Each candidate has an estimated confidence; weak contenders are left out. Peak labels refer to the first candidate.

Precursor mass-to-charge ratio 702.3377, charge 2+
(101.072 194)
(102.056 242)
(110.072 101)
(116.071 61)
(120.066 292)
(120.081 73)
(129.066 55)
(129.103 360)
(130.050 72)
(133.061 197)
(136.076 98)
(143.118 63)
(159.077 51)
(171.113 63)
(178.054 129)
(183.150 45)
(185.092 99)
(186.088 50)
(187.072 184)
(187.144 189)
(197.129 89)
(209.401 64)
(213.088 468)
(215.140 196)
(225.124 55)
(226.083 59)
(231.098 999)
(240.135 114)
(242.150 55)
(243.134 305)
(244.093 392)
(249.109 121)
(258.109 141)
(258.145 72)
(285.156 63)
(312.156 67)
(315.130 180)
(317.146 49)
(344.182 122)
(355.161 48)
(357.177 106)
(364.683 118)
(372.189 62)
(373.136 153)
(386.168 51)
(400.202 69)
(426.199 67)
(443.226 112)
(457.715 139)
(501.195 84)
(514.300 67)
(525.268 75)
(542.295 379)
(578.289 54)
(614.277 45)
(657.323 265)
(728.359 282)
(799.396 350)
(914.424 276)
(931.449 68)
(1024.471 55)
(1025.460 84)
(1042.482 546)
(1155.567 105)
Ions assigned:
- 231.098: y2-18
- 1042.482: b10
- 244.093: int(EN)
- 542.295: b5
- 799.396: b8
- 243.134: int(LE)
- 120.066: y1
- 728.359: b7
- 914.424: b9
- 657.323: b6
- 102.056: y1-18
- 215.140: int(LE-28)
- 101.072: immonium Q
- 187.072: int(DA)
- 315.130: int(ENA)
- 373.136: int(DAAD)
- 258.109: int(DAA)
- 457.715: b9^2
- 344.182: y3-18
- 249.109: y2
- 364.683: b7^2
- 240.135: b2-18
- 443.226: b4
- 357.177: int(DQL)
- 1155.567: b11
- 1025.460: b10-17
- 525.268: b5-17
- 258.145: b2
- 400.202: b8^2
- 514.300: a5
- 426.199: b4-17
- 171.113: int(AV)
- 143.118: int(AV-28)
- 285.156: int(NAV)
- 372.189: b3
- 226.083: int(EN-18)
- 242.150: int(QL)
- 225.124: int(LE-18)
- 1024.471: b10-18
- 578.289: b11^2
- 386.168: int(AADQ)
- 159.077: int(DA-28)
- 186.088: int(NA)
- 355.161: b3-17
Proposed sequence: KENAVDAADQLET (99%)
Modifications: none | Formula: C57H94N16O25 | Calculated mass: 1402.6576 Da | Error: +2.3 ppm | Share of listed intensity explained: 76% | Backbone bonds with an ion: 11 of 12 | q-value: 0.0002 | Precursor neutral mass: 1402.661 Da | Order not fixed by the main ion series: K1-E2

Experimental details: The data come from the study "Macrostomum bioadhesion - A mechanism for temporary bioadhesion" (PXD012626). Organism: Macrostomum lignano. Conditions of this sample: strain: DV1; material: tail tissue; extract: deglycosylated. Peptides were produced with Lys-N as the protease. The peptide ions were fragmented by HCD; the mass spectrometer was Q Exactive.